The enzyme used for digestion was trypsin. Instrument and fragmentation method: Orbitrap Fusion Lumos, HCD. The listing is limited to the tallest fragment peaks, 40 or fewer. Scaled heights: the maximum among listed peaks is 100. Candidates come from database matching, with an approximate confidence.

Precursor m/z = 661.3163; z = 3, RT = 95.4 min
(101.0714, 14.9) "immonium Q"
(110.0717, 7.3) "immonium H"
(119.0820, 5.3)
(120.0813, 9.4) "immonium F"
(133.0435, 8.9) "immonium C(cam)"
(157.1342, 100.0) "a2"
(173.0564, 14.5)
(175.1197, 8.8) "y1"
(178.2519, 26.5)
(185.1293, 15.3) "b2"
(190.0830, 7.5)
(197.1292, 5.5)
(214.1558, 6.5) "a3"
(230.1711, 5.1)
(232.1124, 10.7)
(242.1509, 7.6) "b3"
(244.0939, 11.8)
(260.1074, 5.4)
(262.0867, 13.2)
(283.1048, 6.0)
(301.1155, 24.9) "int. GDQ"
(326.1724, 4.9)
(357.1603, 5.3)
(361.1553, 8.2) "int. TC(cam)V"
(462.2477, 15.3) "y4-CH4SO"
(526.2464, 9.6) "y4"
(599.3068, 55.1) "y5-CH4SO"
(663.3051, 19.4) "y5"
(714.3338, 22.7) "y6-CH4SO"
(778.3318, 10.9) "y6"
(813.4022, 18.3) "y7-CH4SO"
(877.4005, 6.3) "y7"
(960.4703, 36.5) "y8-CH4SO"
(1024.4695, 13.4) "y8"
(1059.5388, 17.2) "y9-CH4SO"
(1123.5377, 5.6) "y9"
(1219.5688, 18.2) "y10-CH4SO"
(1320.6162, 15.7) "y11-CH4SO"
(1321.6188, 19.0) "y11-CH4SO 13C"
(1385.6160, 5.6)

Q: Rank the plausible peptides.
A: AIGDQLTC(cam)VFVDHGFM(ox)R (very strong, 99%)